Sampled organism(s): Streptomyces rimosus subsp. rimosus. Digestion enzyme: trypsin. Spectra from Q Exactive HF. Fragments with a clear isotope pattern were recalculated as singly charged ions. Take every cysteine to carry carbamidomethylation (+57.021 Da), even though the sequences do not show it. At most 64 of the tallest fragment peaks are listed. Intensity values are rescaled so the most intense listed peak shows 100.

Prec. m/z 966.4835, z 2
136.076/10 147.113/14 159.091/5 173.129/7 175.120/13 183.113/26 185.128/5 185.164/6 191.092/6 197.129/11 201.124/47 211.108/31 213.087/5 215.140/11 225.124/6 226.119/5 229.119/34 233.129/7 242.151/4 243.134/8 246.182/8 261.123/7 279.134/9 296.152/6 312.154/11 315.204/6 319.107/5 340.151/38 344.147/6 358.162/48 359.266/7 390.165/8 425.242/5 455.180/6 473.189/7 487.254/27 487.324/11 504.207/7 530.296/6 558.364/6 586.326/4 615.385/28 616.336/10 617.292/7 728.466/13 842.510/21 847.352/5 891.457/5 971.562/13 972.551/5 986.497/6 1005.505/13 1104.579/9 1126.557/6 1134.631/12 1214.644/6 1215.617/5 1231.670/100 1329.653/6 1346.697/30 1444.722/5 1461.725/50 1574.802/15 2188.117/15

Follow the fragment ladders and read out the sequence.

Precursor neutral mass is 1930.952 Da (m/z 966.4835, charge state 2+).

y ions in order from the C-terminus, measured from water plus a proton (19.018):
y1 147.113: +128.095 = K
y2 246.182: +99.069 = V
y3 359.266: +113.084 = L/I
y4 487.324: +128.058 = Q
y5 558.364: +71.040 = A
y6 615.385: +57.021 = G
y7 728.466: +113.081 = L/I
y8 842.510: +114.044 = N
y9 971.562: +129.052 = E
y11 1231.670: +260.108 = a gap, perhaps L/I + M(+15.99), or P + Y
y12 1346.697: +115.027 = D
y13 1461.725: +115.028 = D
y14 1574.802: +113.077 = L/I
From the last y ion to the whole peptide (MH+): 357.16 = residues left unassigned

Start at 1.007 (a proton) and follow the b series from the N-terminus:
b2 229.119: +228.112 = a gap, perhaps D + L/I, or E + V, or M + P
b3 358.162: +129.043 = E

The steps fix {228.112}ELDD{260.108}ENLGAQLVK, where a mass stands for residues that they leave open. Read L as L or I.

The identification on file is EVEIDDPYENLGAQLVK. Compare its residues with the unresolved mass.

EV accounts for the 228.112 gap (calc. 228.111).
PY accounts for the 260.108 gap (calc. 260.116).
Total: 1930.952 Da calculated, 1930.952 Da from the precursor.

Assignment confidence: 99%
Peak assignments:
1231.670,y11
1461.725,y13
358.162,b3
201.124,a2
340.151,b3-H2O
229.119,b2
211.108,b2-H2O
1346.697,y12
615.385,y6
842.510,y8
1574.802,y14
147.113,y1
971.562,y9
728.466,y7
487.324,y4
215.140,int EI-CO
136.076,imm(Y)
616.336,y11++
243.134,int EI
246.182,y2
390.165,int PYE
617.292,int PYENL
233.129,int PY-CO
504.207,int PYEN
473.189,int EIDD
359.266,y3
261.123,int PY
558.364,y5
225.124,int EI-H2O
1214.644,y11-NH3
344.147,int IDD
213.087,int DP
242.151,int QL